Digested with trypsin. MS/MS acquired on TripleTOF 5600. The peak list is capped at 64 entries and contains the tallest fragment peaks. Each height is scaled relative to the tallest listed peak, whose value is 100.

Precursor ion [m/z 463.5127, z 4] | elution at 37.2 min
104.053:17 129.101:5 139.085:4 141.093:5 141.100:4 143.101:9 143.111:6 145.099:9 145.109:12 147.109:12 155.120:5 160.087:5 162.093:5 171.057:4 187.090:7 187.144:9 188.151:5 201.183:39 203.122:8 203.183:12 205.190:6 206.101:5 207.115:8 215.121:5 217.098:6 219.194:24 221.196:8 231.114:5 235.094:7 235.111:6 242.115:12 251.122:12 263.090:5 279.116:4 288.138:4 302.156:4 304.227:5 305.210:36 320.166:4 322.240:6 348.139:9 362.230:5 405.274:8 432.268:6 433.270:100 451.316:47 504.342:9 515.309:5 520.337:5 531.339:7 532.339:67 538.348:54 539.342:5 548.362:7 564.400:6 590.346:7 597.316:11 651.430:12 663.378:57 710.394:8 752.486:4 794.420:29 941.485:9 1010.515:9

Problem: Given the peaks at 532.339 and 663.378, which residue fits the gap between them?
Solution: Observed 131.039, residue mass 131.040, matched to methionine (M).

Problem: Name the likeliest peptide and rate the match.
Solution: [iTRAQ8plex]-QVMMFSATLSK[iTRAQ8plex]
Estimated confidence: 99%

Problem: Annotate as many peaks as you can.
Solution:
- y1, 451.316
- y2, 538.348
- y3, 651.430
- y4, 752.486
- b1, 433.270
- b2, 532.339
- b3, 663.378
- b4, 794.420
- b5, 941.485
- y2-H2O, 520.337
- b2-NH3, 515.309
- b6-H2O, 1010.515
- a1, 405.274
- a2, 504.342
- int. VM-CO, 203.122
- int. VM, 231.114
- int. MM-CO, 235.094
- int. MF-CO, 251.122
- int. MM, 263.090
- int. MF, 279.116
- imm M, 104.053
- cleaved tag, 305.210

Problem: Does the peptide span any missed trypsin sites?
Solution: Count: 0.

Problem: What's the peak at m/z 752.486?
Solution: It is y4 at m/z 752.486: the last 4 residues (TLSK), charge 1+.

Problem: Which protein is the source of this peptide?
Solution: Spliceosome RNA helicase Ddx39b (Ddx39b, Q9Z1N5), residues 223 to 233.

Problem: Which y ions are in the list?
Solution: y1, y2, y3 and y4.